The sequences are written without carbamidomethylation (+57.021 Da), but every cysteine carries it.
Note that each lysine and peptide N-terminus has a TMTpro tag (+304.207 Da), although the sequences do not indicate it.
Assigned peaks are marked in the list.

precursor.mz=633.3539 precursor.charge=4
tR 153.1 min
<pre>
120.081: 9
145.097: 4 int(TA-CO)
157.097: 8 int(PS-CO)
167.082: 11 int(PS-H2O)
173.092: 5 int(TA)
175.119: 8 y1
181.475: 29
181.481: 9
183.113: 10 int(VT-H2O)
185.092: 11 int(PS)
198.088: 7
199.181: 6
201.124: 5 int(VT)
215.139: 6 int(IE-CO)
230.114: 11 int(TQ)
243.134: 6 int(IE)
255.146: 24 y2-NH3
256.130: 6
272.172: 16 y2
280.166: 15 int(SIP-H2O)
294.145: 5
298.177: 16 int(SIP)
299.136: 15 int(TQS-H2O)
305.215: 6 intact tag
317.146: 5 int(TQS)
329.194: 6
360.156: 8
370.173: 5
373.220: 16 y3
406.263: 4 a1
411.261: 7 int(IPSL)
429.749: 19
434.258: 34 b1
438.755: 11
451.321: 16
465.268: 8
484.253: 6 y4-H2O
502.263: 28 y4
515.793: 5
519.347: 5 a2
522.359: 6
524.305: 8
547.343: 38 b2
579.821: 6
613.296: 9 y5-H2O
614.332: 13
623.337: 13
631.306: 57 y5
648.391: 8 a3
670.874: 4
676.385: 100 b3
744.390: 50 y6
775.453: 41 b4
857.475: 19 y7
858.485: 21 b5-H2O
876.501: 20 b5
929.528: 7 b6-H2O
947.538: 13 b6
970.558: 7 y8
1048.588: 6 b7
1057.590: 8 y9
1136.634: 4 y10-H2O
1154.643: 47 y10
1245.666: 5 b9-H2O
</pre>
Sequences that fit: {"EIEVTATQSIPSLLLEETPR": "confident"}
Calculated monoisotopic mass: 2529.3862 Da; Explained intensity: 79%; Bonds covered: 17 of 19; Residues the ladder does not order: Q8-I10

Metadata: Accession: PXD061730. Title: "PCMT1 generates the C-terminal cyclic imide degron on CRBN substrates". Species listed for the study: Homo sapiens and Mus musculus. The study tests whether the enzyme PCMT1 forms the C-terminal cyclic imide degron recognised by cereblon (CRBN), and how PCMT1 and CRBN regulate substrates such as GLUL and PPA1. The deposited runs are high-pH fractions of one TMT-multiplexed proteome of hippocampus from wild-type and Crbn knockout mice, with 4 mice per genotype. Experimental condition: run type: fraction series; material: hippocampus; tmt channels: wild type and Crbn knockout mice (4 each); fraction: 4. Proteins were proteolysed with trypsin. Acquired on Orbitrap Eclipse with HCD.